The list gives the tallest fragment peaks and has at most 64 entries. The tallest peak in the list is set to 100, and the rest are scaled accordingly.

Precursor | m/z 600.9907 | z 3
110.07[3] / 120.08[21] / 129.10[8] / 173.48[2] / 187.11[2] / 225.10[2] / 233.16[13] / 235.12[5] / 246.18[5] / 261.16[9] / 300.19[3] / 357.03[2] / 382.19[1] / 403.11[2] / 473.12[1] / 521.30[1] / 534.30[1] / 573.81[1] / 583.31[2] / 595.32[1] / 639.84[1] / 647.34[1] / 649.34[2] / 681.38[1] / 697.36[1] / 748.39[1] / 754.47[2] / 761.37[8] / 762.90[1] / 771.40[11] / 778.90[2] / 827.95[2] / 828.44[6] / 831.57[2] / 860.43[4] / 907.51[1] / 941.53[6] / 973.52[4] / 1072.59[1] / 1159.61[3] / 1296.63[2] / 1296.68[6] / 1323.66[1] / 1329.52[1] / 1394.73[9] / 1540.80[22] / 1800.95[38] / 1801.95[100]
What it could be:
#1 FLFPHSVLVDDDGIKV - very strong, 99%
PTMs: none; Chemical formula: C85H129N19O24; Monoisotopic mass: 1799.9458 Da; Backbone bonds with an ion: 9 of 15; Protein: Transmembrane protein 106C (TMEM106C, Q9BVX2); Location: 105-120; Protein's organism: Homo sapiens; Neutral mass: 1799.950 Da; Order not shown by the fragments: F1-L2, D10-I14, K15-V16
Explained peaks: 1800.95 precursor, 1540.80 y14, 120.08 imm. F, 233.16 a2, 261.16 b2, 761.37 y7, 1296.68 y12, 941.53 b8, 828.44 b7, 246.18 y2, 860.43 y8, 973.52 y9, 1159.61 y11, 110.07 imm. H, 300.19 int SVL, 403.11 int DDDG, 697.36 y13++, 1072.59 y10, 639.84 y12-H2O++, 534.30 int PHSVL, 382.19 int FPH

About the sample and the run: The sample derives from Homo sapiens. Was there a digestion step? No, the peptides were measured without protease treatment. The instrument used was Orbitrap Fusion.